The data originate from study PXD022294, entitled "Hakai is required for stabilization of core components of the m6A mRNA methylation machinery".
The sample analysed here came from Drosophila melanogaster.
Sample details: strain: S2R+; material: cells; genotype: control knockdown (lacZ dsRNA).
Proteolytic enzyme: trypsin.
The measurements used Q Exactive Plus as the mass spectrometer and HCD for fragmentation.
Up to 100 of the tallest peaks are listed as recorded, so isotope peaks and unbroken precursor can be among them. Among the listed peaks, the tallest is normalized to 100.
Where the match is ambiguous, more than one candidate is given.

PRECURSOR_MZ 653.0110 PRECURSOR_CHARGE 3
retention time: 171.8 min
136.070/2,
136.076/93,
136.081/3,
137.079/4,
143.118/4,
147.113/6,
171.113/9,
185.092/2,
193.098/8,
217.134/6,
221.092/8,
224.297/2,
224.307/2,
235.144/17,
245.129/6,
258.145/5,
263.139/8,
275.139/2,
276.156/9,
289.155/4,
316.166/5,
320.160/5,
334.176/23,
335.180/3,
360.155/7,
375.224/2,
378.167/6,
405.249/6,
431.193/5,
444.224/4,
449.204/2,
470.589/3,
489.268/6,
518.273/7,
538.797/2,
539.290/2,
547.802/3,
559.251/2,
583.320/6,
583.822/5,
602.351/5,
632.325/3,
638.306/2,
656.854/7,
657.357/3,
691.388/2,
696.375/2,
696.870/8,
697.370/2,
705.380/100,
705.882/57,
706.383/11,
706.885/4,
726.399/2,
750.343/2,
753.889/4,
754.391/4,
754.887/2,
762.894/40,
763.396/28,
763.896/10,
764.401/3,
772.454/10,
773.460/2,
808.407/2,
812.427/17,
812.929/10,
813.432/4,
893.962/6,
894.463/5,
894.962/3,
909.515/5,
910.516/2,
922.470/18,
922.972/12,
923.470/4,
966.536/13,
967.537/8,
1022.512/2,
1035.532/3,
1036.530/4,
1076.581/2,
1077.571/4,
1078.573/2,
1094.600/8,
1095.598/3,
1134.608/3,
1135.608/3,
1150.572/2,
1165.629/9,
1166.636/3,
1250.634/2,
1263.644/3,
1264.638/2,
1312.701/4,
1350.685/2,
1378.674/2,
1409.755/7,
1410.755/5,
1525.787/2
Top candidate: LGYVDPFAQGHGLLNVEK - 0.99
Mass error: +0.3 ppm
Intensity explained: 90%
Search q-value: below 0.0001
Source protein: Tripeptidyl-peptidase 2 (TppII, Q9V6K1)
Protein's organism: Drosophila melanogaster
Observed mass: 1956.011 Da
Fragment ions: 705.380 (y13++); 136.076 (Y immonium); 705.882 (y13++ iso1); 762.894 (y14++); 763.396 (y14++ iso1); 334.176 (b3); 922.470 (y17++); 812.427 (y15++); 235.144 (internal-YV-CO); 966.536 (y9); 922.972 (y17++ iso1); 706.383 (y13++ iso2); 763.896 (y14++ iso2); 812.929 (y15++ iso1); 772.454 (y7); 171.113 (b2); 1165.629 (y11); 276.156 (y2); 1094.600 (y10); 967.537 (y9 iso1); 193.098 (internal-GY-CO); 263.139 (internal-YV); 696.870 (y13-NH3++); 221.092 (internal-GY); 360.155 (internal-DPF); 1409.755 (y13); 656.854 (y12++); 489.268 (y4); 378.167 (internal-YVD); 583.320 (y11++); 245.129 (internal-PF); 893.962 (y16++); 147.113 (y1); 217.134 (internal-PF-CO); 583.822 (y11++ iso1); 431.193 (internal-DPFA); 258.145 (y2-H2O); 320.160 (internal-GYV); 316.166 (b3-H2O); 602.351 (y5); 909.515 (y8); 894.463 (y16++ iso1); 1410.755 (y13 iso1); 143.118 (a2); 1077.571 (y10-NH3); 706.885 (y13++ iso3); 923.470 (y17++ iso2); 813.432 (y15++ iso2); 754.391 (y14-H2O++ iso1); 753.889 (y14-H2O++); 1312.701 (y12); 444.224 (internal-PFAQ); 137.079 (Y immonium iso1); 1166.636 (y11 iso1); 335.180 (b3 iso1); 764.401 (y14++ iso3); 894.962 (y16++ iso2); 657.357 (y12++ iso1); 547.802 (y10++); 1095.598 (y10 iso1); 538.797 (y10-H2O++); 375.224 (y3); 754.887 (y14-H2O++ iso2); 1076.581 (y10-H2O); 638.306 (internal-PFAQGH); 696.375 (y13-H2O++); 697.370 (y13-NH3++ iso1); 910.516 (y8 iso1); 1078.573 (y10-NH3 iso1); 773.460 (y7 iso1); 539.290 (y10-NH3++)